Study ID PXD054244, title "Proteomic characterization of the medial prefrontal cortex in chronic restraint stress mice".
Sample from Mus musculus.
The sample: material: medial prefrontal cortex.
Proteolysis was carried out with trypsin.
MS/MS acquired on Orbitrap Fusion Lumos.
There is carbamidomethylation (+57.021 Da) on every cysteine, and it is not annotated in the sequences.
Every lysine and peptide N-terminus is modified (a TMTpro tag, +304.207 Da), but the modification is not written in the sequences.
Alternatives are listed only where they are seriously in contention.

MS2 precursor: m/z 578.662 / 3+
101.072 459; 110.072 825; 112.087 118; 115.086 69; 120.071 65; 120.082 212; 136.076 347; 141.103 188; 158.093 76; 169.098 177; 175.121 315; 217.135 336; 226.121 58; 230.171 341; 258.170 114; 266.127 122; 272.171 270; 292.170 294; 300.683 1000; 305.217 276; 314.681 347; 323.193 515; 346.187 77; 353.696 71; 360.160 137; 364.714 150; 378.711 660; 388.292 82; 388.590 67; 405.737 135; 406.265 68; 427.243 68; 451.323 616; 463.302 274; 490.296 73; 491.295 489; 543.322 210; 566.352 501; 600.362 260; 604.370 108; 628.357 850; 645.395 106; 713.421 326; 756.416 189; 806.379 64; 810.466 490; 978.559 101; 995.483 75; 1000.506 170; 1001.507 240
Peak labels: 451.323 y_1 | 566.352 y_2 | 713.421 y_3 | 810.466 y_4 | 405.737 y_4^2+ | 978.559 y_6 | 491.295 b_1 | 628.357 b_2 | 314.681 b_2^2+ | 756.416 b_3 | 378.711 b_3^2+ | 427.243 b_4^2+ | 463.302 a_1 | 600.362 a_2 | 141.103 internal-PA-CO | 169.098 internal-PA | 226.121 internal-QP | 266.127 internal-HQ | 360.160 internal-PFD | 101.072 imm Q | 110.072 imm H | 120.082 imm F | 305.217 cleaved tag
Possible sequences:
  WHQPAPFDK - confident, 99%
Modified residues: only the fixed ones
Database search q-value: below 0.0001
Protein: Reelin (Reln, Q60841)
Position in protein: 2459-2467
Protein's organism: Mus musculus